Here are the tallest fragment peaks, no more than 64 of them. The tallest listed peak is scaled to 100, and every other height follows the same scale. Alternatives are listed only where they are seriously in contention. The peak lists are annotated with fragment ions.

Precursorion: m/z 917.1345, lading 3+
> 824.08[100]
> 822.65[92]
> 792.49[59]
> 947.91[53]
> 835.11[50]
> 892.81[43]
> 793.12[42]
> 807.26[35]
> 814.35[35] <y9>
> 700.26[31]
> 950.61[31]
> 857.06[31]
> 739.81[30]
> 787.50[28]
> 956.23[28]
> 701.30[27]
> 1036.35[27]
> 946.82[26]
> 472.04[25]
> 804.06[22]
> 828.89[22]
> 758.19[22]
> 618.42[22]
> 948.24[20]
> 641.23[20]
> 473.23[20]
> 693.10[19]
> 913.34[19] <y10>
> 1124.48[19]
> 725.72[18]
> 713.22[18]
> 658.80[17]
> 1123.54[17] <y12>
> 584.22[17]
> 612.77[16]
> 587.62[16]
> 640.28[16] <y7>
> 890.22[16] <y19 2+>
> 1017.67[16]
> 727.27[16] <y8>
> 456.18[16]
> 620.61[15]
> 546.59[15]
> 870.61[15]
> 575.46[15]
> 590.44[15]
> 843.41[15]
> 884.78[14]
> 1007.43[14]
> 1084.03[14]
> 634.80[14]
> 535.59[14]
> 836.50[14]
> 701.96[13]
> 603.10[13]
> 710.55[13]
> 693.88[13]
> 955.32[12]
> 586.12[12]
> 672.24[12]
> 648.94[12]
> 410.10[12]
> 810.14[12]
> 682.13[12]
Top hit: EEPPTTTNTVSTPVATPIVSSPAPNGGK
Confidence in the match: probable
Modified residues: none
Formula: C118H193N31O44
Mass error: -0.0 ppm
Bond coverage: 6 of 27
From protein: FHA domain containing protein (Tery_0534, Q118T8)
Position in protein: 127-154
Precursor neutral mass: 2748.382 Da
Order taken from the database: E1-T9, V10-T16, P17-I18, P22-K28

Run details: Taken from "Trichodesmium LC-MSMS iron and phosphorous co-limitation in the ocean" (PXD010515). Species: Trichodesmium erythraeum IMS101. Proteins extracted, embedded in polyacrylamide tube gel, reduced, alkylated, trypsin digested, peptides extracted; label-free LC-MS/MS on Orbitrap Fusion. Protease used: trypsin. Spectrometer: Orbitrap Fusion. Fragments were measured at unit resolution, so match them within 0.5 m/z.